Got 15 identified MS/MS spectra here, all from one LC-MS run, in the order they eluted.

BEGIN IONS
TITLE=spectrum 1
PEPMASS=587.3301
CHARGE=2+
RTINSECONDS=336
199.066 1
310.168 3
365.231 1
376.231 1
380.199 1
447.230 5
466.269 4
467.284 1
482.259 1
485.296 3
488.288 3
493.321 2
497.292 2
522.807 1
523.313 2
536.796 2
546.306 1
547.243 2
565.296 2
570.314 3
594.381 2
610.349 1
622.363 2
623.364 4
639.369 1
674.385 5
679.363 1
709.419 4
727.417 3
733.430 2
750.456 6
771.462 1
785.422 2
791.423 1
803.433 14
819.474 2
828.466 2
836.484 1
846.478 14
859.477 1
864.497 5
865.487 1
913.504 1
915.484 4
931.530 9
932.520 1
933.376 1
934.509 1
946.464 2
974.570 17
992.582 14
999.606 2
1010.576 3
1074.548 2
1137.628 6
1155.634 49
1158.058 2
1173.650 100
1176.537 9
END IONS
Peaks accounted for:
310.168,y2
447.230,y3
546.306,y4
674.385,y5
803.433,y6
931.530,y7
466.269,y7^2
522.807,y8^2
727.417,b6
864.497,b7
992.582,b8
785.422,y6-H2O
913.504,y7-H2O
482.259,b4-H2O
610.349,b5-H2O
709.419,b6-H2O
846.478,b7-H2O
974.570,b8-H2O
488.288,b8-NH3^2
836.484,a7
1173.650,parent
365.231,internal KVH
485.296,internal KEKV
493.321,internal KVHK
865.487,b7+i
932.520,y7+i
Best match: EIKEKVHKY (confidence 0.99)
Molecular formula: C54H88N14O15
Theoretical neutral mass: 1172.6554 Da
Matched intensity: 64%
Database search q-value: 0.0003
From protein: Ras association domain-containing protein 3 (RASSF3, Q86WH2)
Protein positions: 53-61
Taxon: Homo sapiens
Precursor neutral mass: 1172.646 Da

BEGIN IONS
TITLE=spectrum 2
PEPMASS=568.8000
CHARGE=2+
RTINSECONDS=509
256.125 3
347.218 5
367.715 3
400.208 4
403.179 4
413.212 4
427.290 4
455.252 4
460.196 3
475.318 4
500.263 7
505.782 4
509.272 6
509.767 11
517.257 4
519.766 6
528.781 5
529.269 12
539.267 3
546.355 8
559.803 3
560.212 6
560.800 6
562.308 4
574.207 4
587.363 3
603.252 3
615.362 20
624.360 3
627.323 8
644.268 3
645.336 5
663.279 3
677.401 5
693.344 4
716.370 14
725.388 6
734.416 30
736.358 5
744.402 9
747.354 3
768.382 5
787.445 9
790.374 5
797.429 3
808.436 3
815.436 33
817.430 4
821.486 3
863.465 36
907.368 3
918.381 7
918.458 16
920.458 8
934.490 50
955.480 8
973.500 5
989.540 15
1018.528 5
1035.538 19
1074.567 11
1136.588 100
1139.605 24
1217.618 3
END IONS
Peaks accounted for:
347.218,y3
475.318,y4
546.355,y5
677.401,y6
734.416,y7
367.715,y7^2
863.465,y8
934.490,y9
1035.538,y10
403.179,b4
460.196,b5
790.374,b8
918.458,b9
509.272,b10^2
1018.528,y10-NH3
509.767,y10-NH3^2
256.125,b3-H2O
644.268,b7-H2O
500.263,b10-H2O^2
559.803,parent-H2O^2
1136.588,parent
Best match: TTAEGMAKKVT (confidence 0.99)
Molecular formula: C47H85N13O17S
Theoretical neutral mass: 1135.5907 Da
Matched intensity: 52%
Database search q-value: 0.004
From protein: Histone H1.10 (H1-10, Q92522)
Protein positions: 12-22
Taxon: Homo sapiens
Precursor neutral mass: 1135.585 Da

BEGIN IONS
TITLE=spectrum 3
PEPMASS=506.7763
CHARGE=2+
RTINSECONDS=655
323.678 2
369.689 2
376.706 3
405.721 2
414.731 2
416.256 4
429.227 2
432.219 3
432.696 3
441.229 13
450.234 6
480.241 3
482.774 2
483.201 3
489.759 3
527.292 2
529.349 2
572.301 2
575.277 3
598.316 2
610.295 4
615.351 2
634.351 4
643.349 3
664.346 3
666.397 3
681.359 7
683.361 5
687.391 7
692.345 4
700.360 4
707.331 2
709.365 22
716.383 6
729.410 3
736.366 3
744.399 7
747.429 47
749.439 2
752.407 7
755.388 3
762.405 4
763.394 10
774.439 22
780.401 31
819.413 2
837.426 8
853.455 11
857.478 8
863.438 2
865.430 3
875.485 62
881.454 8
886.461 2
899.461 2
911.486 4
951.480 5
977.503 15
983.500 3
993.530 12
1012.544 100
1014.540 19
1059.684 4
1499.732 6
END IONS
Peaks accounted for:
747.429,y7
875.485,y8
610.295,b5
709.365,b6
780.401,b7
881.454,b8
441.229,b8^2
729.410,y7-H2O
857.478,y8-H2O
692.345,b6-NH3
863.438,b8-H2O
432.219,b8-H2O^2
752.407,a7
853.455,a8
1012.544,parent
Best match: HQSRTVATL (confidence 0.99)
Molecular formula: C42H73N15O14
Theoretical neutral mass: 1011.5461 Da
Matched intensity: 58%
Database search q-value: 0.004
From protein: Protein unc-45 homolog A (UNC45A, Q9H3U1)
Protein positions: 226-234
Taxon: Homo sapiens
Precursor neutral mass: 1011.538 Da

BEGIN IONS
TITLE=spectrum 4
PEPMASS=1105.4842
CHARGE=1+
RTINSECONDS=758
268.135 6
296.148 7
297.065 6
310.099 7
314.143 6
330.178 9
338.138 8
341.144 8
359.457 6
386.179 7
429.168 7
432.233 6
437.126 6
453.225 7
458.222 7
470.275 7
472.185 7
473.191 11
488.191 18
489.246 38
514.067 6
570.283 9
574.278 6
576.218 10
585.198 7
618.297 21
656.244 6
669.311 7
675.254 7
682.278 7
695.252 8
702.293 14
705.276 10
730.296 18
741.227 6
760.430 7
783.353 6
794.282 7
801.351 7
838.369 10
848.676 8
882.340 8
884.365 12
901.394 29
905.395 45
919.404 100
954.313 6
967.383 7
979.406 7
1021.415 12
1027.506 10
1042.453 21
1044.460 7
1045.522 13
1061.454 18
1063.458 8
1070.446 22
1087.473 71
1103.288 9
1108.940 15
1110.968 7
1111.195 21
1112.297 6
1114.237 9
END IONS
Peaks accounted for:
432.233,y3
489.246,y4
618.297,y5
905.395,y8
488.191,b5
901.394,b9
730.296,y6-NH3
656.244,b7-H2O
884.365,b9-NH3
1087.473,parent-H2O
Best match: AEGTEEGARW (confidence 0.99)
Molecular formula: C46H68N14O18
Theoretical neutral mass: 1104.4836 Da
Matched intensity: 32%
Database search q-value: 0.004
From protein: Protein OS-9 (OS9, Q13438)
Protein positions: 600-609
Taxon: Homo sapiens
Precursor neutral mass: 1104.477 Da

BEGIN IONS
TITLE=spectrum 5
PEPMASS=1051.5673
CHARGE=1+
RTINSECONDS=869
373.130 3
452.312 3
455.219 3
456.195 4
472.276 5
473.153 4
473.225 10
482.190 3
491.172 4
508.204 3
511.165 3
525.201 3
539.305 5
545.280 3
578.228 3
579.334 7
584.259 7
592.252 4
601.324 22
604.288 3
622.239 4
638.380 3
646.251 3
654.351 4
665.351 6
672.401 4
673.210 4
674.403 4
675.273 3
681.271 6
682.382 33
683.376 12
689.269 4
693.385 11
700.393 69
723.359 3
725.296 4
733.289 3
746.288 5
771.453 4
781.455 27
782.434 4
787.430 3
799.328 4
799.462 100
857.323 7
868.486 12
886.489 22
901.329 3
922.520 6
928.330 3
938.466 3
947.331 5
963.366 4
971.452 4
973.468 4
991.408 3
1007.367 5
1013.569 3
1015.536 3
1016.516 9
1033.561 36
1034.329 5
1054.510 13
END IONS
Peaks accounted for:
579.334,y5
693.385,y6
922.520,y8
473.225,b4
601.324,b5
700.393,b6
799.462,b7
886.489,b8
455.219,b4-H2O
456.195,b4-NH3
682.382,b6-H2O
683.376,b6-NH3
781.455,b7-H2O
782.434,b7-NH3
868.486,b8-H2O
672.401,a6
771.453,a7
1033.561,parent-H2O
472.276,internal TKNK
Best match: ETKNKVVSF (confidence 0.99)
Molecular formula: C47H78N12O15
Theoretical neutral mass: 1050.5710 Da
Matched intensity: 68%
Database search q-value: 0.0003
From protein: FIGNL1-interacting regulator of recombination and mitosis (FIRRM, Q9NSG2)
Protein positions: 737-745
Taxon: Homo sapiens
Precursor neutral mass: 1050.560 Da

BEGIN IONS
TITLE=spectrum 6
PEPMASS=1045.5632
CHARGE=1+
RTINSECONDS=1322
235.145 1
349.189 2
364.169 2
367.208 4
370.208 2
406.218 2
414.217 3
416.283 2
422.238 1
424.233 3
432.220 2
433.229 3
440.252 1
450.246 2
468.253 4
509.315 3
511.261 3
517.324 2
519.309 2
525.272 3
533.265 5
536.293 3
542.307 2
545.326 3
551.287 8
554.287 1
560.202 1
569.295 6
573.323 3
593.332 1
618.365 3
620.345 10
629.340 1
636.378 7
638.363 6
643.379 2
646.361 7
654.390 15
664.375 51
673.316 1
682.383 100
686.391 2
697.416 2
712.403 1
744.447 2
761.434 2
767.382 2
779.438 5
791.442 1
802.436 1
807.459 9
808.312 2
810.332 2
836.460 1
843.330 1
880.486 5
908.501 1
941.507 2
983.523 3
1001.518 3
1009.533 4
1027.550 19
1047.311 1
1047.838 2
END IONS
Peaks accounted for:
807.459,y7
908.501,y8
367.208,b3
468.253,b4
569.295,b5
682.383,b6
779.438,b7
880.486,b8
450.246,b4-H2O
551.287,b5-H2O
664.375,b6-H2O
761.434,b7-H2O
440.252,a4
654.390,a6
1027.550,parent-H2O
Best match: HTKTTLPTF (confidence 0.99)
Molecular formula: C48H76N12O14
Theoretical neutral mass: 1044.5604 Da
Matched intensity: 65%
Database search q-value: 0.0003
From protein: Sorting nexin-5 (SNX5, Q9Y5X3)
Protein positions: 50-58
Taxon: Homo sapiens
Precursor neutral mass: 1044.556 Da

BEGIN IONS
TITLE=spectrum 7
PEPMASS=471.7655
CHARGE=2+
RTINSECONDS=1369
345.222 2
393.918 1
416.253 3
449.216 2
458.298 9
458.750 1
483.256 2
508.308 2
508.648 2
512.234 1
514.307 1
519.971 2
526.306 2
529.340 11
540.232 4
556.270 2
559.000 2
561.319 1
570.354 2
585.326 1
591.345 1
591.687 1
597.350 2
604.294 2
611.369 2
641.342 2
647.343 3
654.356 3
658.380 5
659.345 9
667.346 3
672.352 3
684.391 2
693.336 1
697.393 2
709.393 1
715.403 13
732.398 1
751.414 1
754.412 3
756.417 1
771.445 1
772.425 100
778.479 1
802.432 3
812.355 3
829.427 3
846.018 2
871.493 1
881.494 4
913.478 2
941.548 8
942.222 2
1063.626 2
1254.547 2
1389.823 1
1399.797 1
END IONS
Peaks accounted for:
345.222,y3
458.298,y4
529.340,y5
658.380,y6
715.403,y7
772.425,y8
871.493,y9
697.393,y7-H2O
754.412,y8-H2O
Best match: AVGGEALGRL (confidence 0.99)
Molecular formula: C40H71N13O13
Theoretical neutral mass: 941.5294 Da
Matched intensity: 58%
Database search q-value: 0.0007
From protein: Hemoglobin subunit delta (HBD, P02042)
Protein positions: 23-32
Taxon: Homo sapiens
Precursor neutral mass: 941.516 Da

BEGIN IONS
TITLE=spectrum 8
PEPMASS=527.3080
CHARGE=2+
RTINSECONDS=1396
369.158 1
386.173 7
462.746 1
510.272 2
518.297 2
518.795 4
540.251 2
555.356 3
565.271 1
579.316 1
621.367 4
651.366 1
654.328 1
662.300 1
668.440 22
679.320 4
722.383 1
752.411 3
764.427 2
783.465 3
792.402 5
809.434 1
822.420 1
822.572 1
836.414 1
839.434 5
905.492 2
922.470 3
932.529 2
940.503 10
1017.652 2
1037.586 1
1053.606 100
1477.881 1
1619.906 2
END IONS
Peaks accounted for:
668.440,y6
783.465,y7
386.173,b3
540.251,b5
809.434,b7
369.158,b3-NH3
679.320,b6-NH3
792.402,b7-NH3
905.492,b8-NH3
518.297,parent-H2O^2
518.795,parent-NH3^2
1053.606,parent
Best match: NRDPGRLIL (confidence 0.99)
Molecular formula: C45H80N16O13
Theoretical neutral mass: 1052.6091 Da
Matched intensity: 75%
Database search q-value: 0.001
From protein: PWWP domain-containing protein 2B (PWWP2B, Q6NUJ5)
Protein positions: 158-166
Taxon: Homo sapiens
Precursor neutral mass: 1052.601 Da

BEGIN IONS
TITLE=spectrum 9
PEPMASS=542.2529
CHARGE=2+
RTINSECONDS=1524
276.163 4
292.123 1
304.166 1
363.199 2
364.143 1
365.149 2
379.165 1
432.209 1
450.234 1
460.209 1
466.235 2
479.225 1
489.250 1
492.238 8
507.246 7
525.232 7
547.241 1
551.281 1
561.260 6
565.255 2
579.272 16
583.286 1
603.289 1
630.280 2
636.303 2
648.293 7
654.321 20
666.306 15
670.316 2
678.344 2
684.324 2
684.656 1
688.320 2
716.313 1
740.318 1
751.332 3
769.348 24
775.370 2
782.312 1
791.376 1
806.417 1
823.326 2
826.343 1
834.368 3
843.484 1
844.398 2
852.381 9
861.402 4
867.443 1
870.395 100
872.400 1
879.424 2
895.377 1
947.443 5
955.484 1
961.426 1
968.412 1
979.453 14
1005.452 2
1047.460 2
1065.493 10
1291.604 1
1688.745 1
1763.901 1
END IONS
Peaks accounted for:
292.123,y2
379.165,y3
507.246,y4
654.321,y5
769.348,y6
870.395,y7
879.424,b8
489.250,y4-H2O
636.303,y5-H2O
751.332,y6-H2O
852.381,y7-H2O
688.320,b6-NH3
775.370,b7-NH3
861.402,b8-H2O
363.199,internal FKS
364.143,internal TDF
450.234,internal FKSS
492.238,internal TDFK
Best match: NVTDFKSSW (confidence 0.99)
Molecular formula: C49H70N12O16
Theoretical neutral mass: 1082.5033 Da
Matched intensity: 58%
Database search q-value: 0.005
From protein: Nesprin-2 (SYNE2, Q8WXH0)
Protein positions: 202-210
Taxon: Homo sapiens
Precursor neutral mass: 1082.491 Da

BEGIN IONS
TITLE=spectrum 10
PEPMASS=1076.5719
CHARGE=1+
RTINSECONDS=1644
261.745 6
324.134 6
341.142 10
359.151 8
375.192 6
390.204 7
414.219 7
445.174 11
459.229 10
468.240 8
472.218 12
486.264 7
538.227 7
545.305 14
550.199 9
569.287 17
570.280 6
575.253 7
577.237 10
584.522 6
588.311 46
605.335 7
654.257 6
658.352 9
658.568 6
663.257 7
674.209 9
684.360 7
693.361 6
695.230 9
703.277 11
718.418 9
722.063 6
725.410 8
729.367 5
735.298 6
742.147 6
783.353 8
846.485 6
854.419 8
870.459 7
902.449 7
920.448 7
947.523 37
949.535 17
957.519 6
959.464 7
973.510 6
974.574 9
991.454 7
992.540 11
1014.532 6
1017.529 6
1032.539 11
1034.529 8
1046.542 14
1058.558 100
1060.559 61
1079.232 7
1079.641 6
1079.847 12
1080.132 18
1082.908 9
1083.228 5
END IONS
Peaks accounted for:
605.335,y5
718.418,y6
947.523,y8
359.151,b3
569.287,b5
902.449,b8
588.311,y5-NH3
1058.558,parent-H2O
Best match: ETQLPVSFR (confidence 0.99)
Molecular formula: C48H77N13O15
Theoretical neutral mass: 1075.5662 Da
Matched intensity: 31%
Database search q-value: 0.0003
From protein: U5 small nuclear ribonucleoprotein 200 kDa helicase (SNRNP200, O75643)
Protein positions: 1279-1287
Taxon: Homo sapiens
Precursor neutral mass: 1075.565 Da

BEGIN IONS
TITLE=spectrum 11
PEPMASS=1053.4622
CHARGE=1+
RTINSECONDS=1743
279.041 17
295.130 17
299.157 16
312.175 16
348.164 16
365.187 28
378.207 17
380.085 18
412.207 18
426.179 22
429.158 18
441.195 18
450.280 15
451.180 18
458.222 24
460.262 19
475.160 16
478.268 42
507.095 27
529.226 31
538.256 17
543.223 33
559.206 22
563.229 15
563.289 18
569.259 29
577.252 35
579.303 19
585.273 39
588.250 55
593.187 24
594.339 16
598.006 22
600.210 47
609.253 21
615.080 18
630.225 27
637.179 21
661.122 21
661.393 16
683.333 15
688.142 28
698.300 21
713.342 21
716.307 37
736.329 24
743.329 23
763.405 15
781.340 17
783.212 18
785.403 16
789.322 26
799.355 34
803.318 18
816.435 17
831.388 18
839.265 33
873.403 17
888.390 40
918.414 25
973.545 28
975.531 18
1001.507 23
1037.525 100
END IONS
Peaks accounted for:
579.303,y5
475.160,b4
588.250,b5
716.307,b6
888.390,b8
698.300,b6-H2O
799.355,b7-H2O
Best match: EEESLQTAF (confidence 0.90)
Molecular formula: C45H68N10O19
Theoretical neutral mass: 1052.4662 Da
Matched intensity: 14%
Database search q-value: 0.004
From protein: Oxidative stress-responsive serine-rich protein 1 (OSER1, Q9NX31)
Protein positions: 9-17
Taxon: Homo sapiens
Precursor neutral mass: 1052.455 Da

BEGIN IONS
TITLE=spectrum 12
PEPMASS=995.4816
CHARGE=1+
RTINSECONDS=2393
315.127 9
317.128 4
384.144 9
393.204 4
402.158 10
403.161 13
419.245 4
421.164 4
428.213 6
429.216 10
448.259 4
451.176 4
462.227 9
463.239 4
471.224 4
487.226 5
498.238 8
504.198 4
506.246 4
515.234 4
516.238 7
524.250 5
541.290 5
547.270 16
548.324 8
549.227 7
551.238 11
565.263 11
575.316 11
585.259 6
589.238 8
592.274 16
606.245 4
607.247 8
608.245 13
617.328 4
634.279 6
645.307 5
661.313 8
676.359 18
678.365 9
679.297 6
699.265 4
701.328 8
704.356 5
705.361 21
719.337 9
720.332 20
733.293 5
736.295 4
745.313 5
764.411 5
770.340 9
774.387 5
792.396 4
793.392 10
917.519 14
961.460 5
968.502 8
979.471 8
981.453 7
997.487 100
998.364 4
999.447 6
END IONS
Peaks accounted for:
421.164,y3
549.227,y5
606.245,y6
719.337,y7
575.316,b6
704.356,b7
403.161,y3-H2O
701.328,y7-H2O
676.359,a7
Best match: YIIGGAESW (confidence 0.90)
Molecular formula: C47H66N10O14
Theoretical neutral mass: 994.4760 Da
Matched intensity: 14%
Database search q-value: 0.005
From protein: Influenza virus NS1A-binding protein (IVNS1ABP, Q9Y6Y0)
Protein positions: 515-523
Taxon: Homo sapiens
Precursor neutral mass: 994.474 Da

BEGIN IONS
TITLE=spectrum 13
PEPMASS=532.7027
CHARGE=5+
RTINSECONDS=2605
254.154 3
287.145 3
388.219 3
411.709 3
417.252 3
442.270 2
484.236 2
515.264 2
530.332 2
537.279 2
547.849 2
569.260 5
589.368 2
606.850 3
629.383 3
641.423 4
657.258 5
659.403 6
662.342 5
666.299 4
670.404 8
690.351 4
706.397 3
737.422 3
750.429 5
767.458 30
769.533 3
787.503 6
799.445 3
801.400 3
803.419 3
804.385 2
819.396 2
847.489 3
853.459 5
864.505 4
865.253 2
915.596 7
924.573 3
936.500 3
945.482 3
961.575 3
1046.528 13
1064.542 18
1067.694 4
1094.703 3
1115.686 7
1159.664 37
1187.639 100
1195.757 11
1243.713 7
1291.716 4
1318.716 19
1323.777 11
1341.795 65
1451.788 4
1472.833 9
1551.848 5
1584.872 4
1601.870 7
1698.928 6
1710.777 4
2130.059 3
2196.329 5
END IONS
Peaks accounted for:
659.403,y6
787.503,y7
915.596,y8
1115.686,y10
1341.795,y12
1472.833,y13
1601.870,y14
1698.928,y15
417.252,b3
670.404,b5
767.458,b6
864.505,b7
961.575,b8
1187.639,b10
1318.716,b11
1323.777,y12-H2O
1584.872,y14-NH3
287.145,b2-NH3
750.429,b6-NH3
847.489,b7-NH3
1159.664,a10
254.154,internal PR
Best match: FRLPRPPPPEMPESLKKKLGLTQ (confidence 0.99)
Molecular formula: C122H203N33O31S
Theoretical neutral mass: 2658.5043 Da
Matched intensity: 67%
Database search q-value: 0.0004
From protein: Solute carrier family 25 member 3 (SLC25A3, Q00325)
Protein positions: 340-362
Taxon: Homo sapiens
Precursor neutral mass: 2658.477 Da

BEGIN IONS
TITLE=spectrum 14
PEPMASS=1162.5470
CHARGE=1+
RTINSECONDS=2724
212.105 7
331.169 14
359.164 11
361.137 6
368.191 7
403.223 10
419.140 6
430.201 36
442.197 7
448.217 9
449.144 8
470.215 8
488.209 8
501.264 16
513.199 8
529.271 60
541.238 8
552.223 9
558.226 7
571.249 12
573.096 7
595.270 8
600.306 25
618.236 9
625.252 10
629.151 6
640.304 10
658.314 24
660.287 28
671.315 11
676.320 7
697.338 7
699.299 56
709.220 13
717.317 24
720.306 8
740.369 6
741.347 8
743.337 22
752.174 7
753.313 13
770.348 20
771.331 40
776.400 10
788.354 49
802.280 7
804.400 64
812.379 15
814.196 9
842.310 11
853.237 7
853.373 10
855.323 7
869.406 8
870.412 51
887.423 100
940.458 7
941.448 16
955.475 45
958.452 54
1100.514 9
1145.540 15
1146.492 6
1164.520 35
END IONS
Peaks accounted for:
804.400,y7
717.317,b6
788.354,b7
887.423,b8
958.452,b9
770.348,b7-H2O
771.331,b7-NH3
869.406,b8-H2O
212.105,internal PN
359.164,internal PNF
430.201,internal PNFA
529.271,internal PNFAV
600.306,internal PNFAVA
Best match: ETQPNFAVAW (confidence 0.99)
Molecular formula: C54H75N13O16
Theoretical neutral mass: 1161.5455 Da
Matched intensity: 43%
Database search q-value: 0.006
From protein: UDP-N-acetylglucosamine--peptide N-acetylglucosaminyltransferase 110 kDa subunit (OGT, O15294)
Protein positions: 185-194
Taxon: Homo sapiens
Precursor neutral mass: 1161.540 Da

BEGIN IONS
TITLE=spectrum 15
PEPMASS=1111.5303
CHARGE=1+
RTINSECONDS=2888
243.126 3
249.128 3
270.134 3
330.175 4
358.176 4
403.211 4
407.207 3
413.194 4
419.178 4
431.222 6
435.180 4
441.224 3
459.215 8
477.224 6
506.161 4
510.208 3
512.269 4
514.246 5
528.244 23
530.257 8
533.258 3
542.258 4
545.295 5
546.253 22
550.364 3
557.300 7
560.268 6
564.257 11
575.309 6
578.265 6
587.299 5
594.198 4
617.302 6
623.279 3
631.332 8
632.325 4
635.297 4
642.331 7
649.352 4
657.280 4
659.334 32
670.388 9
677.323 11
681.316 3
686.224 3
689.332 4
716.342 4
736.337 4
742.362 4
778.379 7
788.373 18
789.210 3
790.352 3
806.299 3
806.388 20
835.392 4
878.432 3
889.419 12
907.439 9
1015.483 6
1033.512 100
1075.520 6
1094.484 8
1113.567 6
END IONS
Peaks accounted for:
435.180,y3
635.297,y5
736.337,y6
835.392,y7
477.224,b4
564.257,b5
677.323,b6
806.388,b7
907.439,b8
530.257,y4-H2O
617.302,y5-H2O
459.215,b4-H2O
546.253,b5-H2O
659.334,b6-H2O
788.373,b7-H2O
889.419,b8-H2O
249.128,a2
649.352,a6
778.379,a7
1094.484,parent-NH3
Best match: EFVTSIETW (confidence 0.99)
Molecular formula: C52H74N10O17
Theoretical neutral mass: 1110.5233 Da
Matched intensity: 39%
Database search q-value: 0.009
From protein: (Lyso)-N-acylphosphatidylethanolamine lipase (ABHD4, Q8TB40)
Protein positions: 123-131
Taxon: Homo sapiens
Precursor neutral mass: 1110.523 Da

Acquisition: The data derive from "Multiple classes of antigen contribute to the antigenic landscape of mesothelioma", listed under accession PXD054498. The sample was sourced from Homo sapiens. Pleural effusion cells lysed; HLA class I complexes immunoprecipitated with W6/32 on Protein A resin, eluted with 10% acetic acid, filtered through a 5 kDa cutoff; Evosep One Whisper 20 SPD, timsTOF Pro 2 DDA with iRT peptides. The sample: material: pleural effusion cells; clinical group: epithelioid malignant pleural mesothelioma; extract: HLA class I peptides (W6/32 immunoprecipitation). No protease digestion was performed before the peptides were measured. Mass spectrometer: Bruker Daltonics timsTOF series.